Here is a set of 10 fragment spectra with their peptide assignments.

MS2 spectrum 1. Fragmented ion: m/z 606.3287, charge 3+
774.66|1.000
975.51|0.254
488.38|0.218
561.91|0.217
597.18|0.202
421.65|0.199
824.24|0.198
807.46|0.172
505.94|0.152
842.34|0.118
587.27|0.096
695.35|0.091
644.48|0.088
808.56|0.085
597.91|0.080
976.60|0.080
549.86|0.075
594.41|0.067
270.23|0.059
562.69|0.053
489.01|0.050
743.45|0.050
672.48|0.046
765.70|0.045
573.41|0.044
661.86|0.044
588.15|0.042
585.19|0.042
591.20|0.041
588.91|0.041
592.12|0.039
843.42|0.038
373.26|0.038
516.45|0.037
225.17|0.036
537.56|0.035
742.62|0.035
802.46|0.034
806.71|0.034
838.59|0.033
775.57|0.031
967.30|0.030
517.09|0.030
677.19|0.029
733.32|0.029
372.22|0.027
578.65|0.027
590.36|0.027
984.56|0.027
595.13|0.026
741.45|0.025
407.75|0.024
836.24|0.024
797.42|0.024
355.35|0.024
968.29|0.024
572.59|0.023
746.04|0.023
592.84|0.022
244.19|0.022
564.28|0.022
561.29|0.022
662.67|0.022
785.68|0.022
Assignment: AVVPQSIM(+15.99)PAYPWLTK, highly likely, 90%
PTMs: oxidation on M8
Monoisotopic mass: 1815.9593 Da
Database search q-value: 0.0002
Residues whose order the peaks leave open: A1-V2, P4-Q5, S6-I7, P9-A10, P12-K16
Assigned peaks: 644.48 is y5, 807.46 is y6, 975.51 is y8, 488.38 is y8 2+, 561.91 is y9 2+, 661.86 is y11 2+, 774.66 is y13 2+, 824.24 is y14 2+, 270.23 is b3, 695.35 is b7, 842.34 is b8, 421.65 is b8 2+, 505.94 is b10 2+, 587.27 is b11 2+, 564.28 is b6-H2O, 808.56 is y6 isotope, 843.42 is b8 isotope, 976.60 is y8 isotope

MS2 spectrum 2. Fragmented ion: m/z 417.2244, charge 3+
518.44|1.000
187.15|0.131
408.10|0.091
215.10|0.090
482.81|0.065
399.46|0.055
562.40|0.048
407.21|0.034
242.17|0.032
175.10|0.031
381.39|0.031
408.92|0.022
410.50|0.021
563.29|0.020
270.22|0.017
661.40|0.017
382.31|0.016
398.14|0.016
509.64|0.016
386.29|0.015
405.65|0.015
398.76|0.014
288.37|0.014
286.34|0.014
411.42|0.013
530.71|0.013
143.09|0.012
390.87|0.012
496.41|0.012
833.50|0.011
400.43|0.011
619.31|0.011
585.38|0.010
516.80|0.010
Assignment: TIAMGSSEGLKR, highly likely, 90%
PTMs: none
Monoisotopic mass: 1248.6496 Da
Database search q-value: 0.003
Residues whose order the peaks leave open: T1-I2, M4-K11
Assigned peaks: 175.10 is y1, 482.81 is y9 2+, 518.44 is y10 2+, 215.10 is b2, 408.10 is y8-H2O 2+, 187.15 is a2

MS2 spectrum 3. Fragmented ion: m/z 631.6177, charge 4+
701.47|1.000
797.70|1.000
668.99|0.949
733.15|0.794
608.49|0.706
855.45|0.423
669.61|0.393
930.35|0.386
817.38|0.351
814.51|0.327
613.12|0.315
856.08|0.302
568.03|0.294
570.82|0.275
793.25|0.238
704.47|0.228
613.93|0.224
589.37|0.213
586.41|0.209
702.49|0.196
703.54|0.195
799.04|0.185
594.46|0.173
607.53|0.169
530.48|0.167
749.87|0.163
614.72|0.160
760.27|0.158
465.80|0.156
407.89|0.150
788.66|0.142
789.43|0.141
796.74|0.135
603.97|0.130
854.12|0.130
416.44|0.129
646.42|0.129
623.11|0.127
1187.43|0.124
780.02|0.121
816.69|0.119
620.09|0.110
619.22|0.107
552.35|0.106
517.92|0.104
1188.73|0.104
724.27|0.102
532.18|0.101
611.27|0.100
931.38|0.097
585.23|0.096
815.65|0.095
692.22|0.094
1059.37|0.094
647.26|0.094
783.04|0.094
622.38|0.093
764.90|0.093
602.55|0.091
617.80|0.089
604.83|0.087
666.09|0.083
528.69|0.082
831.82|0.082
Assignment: IYQLADLLEQPVVNILDGLGIVK, almost certain, 99%
PTMs: none
Monoisotopic mass: 2522.4360 Da
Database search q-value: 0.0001
Residues whose order the peaks leave open: I1-A5, P11-V12, V13-N14, G18-L19, G20-K23
Assigned peaks: 416.44 is y4, 586.41 is y6, 701.47 is y7, 814.51 is y8, 407.89 is y8 2+, 570.82 is y11 2+, 668.99 is y13 2+, 733.15 is y14 2+, 797.70 is y15 2+, 854.12 is y16 2+, 589.37 is b5, 704.47 is b6, 817.38 is b7, 799.04 is b14 2+, 855.45 is b15 2+, 702.49 is y7 isotope, 815.65 is y8 isotope

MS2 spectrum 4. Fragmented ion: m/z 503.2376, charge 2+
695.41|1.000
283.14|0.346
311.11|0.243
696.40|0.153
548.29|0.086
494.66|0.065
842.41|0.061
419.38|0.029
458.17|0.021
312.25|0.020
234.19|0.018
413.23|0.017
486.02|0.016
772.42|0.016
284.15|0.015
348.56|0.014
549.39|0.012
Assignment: YFFENASK, almost certain, 99%
PTMs: none
Monoisotopic mass: 1004.4603 Da
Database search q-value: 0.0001
Residues whose order the peaks leave open: Y1-F2, N5-A6, S7-K8
Assigned peaks: 234.19 is y2, 419.38 is y4, 548.29 is y5, 695.41 is y6, 311.11 is b2, 458.17 is b3, 772.42 is b6, 283.14 is a2, 549.39 is y5 isotope, 696.40 is y6 isotope

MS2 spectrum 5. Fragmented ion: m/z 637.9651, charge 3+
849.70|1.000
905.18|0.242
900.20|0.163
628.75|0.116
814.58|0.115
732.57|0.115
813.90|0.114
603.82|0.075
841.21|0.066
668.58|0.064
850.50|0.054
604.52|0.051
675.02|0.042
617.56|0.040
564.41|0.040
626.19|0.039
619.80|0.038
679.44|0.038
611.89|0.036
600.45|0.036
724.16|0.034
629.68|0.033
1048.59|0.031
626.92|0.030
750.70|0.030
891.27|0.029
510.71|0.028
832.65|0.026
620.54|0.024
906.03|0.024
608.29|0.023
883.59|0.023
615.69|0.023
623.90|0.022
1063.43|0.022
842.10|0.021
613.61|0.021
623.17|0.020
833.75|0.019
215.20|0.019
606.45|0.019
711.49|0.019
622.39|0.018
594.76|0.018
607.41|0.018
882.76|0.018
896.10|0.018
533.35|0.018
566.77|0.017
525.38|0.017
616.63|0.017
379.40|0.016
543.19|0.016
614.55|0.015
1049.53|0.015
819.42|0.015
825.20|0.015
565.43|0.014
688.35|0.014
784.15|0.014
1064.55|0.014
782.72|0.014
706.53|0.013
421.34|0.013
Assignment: LTAYQEWHGFDGQFGR, almost certain, 99%
PTMs: none
Monoisotopic mass: 1910.8700 Da
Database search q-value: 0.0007
Residues whose order the peaks leave open: G9-F10, G12-R16
Assigned peaks: 564.41 is y5, 679.44 is y6, 883.59 is y8, 510.71 is y9 2+, 603.82 is y10 2+, 668.58 is y11 2+, 732.57 is y12 2+, 813.90 is y13 2+, 849.70 is y14 2+, 900.20 is y15 2+, 617.56 is b10 2+, 675.02 is b11 2+, 565.43 is y5 isotope

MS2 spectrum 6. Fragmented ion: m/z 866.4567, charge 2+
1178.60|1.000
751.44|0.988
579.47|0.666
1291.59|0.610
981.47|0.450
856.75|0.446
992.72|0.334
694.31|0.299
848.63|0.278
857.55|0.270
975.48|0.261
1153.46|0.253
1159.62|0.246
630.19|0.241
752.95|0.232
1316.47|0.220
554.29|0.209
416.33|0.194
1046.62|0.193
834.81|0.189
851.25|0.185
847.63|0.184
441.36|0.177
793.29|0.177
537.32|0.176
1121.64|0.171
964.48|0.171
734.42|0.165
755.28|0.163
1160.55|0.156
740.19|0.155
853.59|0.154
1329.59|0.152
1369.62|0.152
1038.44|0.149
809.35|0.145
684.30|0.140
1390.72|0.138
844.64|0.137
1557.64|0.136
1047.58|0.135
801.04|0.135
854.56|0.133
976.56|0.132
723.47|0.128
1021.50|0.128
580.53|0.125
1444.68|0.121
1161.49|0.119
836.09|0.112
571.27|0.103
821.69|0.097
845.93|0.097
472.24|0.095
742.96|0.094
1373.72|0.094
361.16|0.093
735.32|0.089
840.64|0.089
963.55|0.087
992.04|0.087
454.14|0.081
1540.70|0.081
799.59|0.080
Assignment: NLNVLGEQLGDYQLR, almost certain, 99%
PTMs: none
Monoisotopic mass: 1730.8951 Da
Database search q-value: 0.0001
Residues whose order the peaks leave open: N1-L2, Q8-L9
Assigned peaks: 416.33 is y3, 579.47 is y4, 694.31 is y5, 751.44 is y6, 992.72 is y8, 1121.64 is y9, 1178.60 is y10, 1291.59 is y11, 1390.72 is y12, 752.95 is y13 2+, 441.36 is b4, 554.29 is b5, 740.19 is b7, 981.47 is b9, 1038.44 is b10, 1153.46 is b11, 1316.47 is b12, 1444.68 is b13, 1557.64 is b14, 734.42 is y6-NH3, 975.48 is y8-NH3, 1373.72 is y12-NH3, 537.32 is b5-NH3, 963.55 is b9-H2O, 964.48 is b9-NH3, 1021.50 is b10-NH3, 1540.70 is b14-NH3, 580.53 is y4 isotope, 735.32 is y6-NH3 isotope, 976.56 is y8-NH3 isotope

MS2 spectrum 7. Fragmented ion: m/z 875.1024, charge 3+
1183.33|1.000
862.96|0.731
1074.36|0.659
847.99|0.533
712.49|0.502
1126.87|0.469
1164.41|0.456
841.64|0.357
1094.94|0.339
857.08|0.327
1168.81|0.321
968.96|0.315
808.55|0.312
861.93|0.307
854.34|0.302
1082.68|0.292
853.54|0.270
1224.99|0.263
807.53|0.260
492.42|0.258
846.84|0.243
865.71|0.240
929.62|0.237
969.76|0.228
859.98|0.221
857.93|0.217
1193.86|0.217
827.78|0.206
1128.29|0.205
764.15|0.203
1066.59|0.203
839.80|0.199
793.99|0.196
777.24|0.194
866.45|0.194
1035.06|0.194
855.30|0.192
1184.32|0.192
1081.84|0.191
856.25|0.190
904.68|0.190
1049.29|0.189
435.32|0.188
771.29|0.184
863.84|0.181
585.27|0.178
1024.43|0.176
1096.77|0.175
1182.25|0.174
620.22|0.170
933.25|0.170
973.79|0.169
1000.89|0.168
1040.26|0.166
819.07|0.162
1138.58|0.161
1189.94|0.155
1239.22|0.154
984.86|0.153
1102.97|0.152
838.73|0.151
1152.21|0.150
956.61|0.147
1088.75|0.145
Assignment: ATNDEEVIGDGVLDILQEGYGFLR, highly likely, 90%
PTMs: none
Monoisotopic mass: 2622.2813 Da
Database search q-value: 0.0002
Residues whose order the peaks leave open: A1-V7, I8-G9, D10-I15, L16-Q17, G19-Y20, L23-R24
Assigned peaks: 435.32 is y3, 492.42 is y4, 712.49 is y6, 841.64 is y7, 1082.68 is y9, 847.99 is y15 2+, 933.25 is y17 2+, 929.62 is b9, 956.61 is b18 2+, 1066.59 is b20 2+, 1094.94 is b21 2+, 1168.81 is b22 2+, 819.07 is b16-H2O 2+

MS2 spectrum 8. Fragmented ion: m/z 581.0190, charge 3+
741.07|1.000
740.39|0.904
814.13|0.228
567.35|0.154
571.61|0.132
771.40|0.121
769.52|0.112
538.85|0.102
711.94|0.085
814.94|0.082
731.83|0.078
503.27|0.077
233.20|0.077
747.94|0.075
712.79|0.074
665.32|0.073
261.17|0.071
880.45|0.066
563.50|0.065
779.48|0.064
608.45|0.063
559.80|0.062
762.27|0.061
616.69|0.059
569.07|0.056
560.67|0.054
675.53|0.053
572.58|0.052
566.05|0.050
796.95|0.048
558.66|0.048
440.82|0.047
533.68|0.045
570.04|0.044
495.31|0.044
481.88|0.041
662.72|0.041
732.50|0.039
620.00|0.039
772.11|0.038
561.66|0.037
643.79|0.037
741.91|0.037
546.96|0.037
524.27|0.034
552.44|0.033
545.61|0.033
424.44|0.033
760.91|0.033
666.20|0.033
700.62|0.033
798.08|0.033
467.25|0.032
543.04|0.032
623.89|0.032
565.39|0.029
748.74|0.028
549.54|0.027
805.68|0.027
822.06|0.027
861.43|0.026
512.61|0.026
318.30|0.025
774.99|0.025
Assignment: AKPVVIGPVTYLWLGK, almost certain, 99%
PTMs: none
Monoisotopic mass: 1740.0338 Da
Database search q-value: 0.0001
Residues whose order the peaks leave open: A1-K2, P3-V5, P8-V9, Y11-L12, W13-L14, G15-K16
Assigned peaks: 503.27 is y4, 779.48 is y6, 880.45 is y7, 538.85 is y9 2+, 567.35 is y10 2+, 771.40 is y14 2+, 495.31 is b5, 608.45 is b6, 665.32 is b7, 769.52 is b14 2+, 666.20 is b7 isotope

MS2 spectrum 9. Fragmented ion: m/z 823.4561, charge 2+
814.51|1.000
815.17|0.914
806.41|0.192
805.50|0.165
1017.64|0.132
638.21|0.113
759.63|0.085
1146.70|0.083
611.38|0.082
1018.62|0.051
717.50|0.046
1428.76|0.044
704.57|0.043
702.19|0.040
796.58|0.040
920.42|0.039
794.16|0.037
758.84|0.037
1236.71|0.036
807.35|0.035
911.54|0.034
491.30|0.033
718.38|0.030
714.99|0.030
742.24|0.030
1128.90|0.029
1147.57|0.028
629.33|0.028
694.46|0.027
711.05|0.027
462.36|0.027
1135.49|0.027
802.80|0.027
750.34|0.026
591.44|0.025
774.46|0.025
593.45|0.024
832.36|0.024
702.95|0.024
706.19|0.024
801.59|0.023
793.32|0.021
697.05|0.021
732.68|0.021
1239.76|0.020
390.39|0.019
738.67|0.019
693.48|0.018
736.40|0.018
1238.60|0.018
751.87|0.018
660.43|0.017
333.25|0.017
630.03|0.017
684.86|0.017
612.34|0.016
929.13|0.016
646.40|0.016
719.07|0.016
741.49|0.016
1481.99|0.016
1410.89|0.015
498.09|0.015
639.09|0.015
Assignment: ELEKEGKDILTTAAK, almost certain, 99%
PTMs: none
Monoisotopic mass: 1644.8934 Da
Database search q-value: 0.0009
Residues whose order the peaks leave open: E1-E3, G6-D8, T11-A13, A14-K15
Assigned peaks: 491.30 is y5, 717.50 is y7, 1017.64 is y10, 1146.70 is y11, 638.21 is y12 2+, 629.33 is b5, 1428.76 is b13, 611.38 is b5-H2O, 796.58 is b7-H2O, 911.54 is b8-H2O, 1018.62 is y10 isotope, 1147.57 is y11 isotope

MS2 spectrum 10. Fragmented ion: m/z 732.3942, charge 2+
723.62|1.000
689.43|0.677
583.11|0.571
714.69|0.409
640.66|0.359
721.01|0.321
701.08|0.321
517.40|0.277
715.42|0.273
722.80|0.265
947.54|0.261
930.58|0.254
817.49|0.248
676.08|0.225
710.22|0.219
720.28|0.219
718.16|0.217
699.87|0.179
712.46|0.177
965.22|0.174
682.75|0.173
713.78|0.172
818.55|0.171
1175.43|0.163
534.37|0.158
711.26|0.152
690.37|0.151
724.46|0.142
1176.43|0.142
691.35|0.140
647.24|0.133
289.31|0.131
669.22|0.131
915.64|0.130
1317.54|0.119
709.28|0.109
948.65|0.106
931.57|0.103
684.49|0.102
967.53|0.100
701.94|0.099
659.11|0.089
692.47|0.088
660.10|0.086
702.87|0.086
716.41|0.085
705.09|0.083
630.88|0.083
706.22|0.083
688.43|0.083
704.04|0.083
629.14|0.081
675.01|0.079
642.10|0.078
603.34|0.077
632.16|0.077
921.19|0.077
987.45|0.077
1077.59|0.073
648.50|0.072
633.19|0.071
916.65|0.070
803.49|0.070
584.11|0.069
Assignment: IADSFIKGDIDAAK, almost certain, 99%
PTMs: none
Monoisotopic mass: 1462.7668 Da
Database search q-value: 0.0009
Residues whose order the peaks leave open: G8-D9, I10-D11, A12-K14
Assigned peaks: 289.31 is y3, 517.40 is y5, 689.43 is y7, 817.49 is y8, 930.58 is y9, 1077.59 is y10, 583.11 is y11 2+, 640.66 is y12 2+, 676.08 is y13 2+, 534.37 is b5, 947.54 is b9, 723.62 is precursor-H2O 2+, 690.37 is y7 isotope, 931.57 is y9 isotope, 948.65 is b9 isotope

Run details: Species listed for the study: Bathymodiolus thermophilus and Bathymodiolus azoricus. Cleavage enzyme: trypsin. MS2 resolution: low (0.5 m/z tolerance).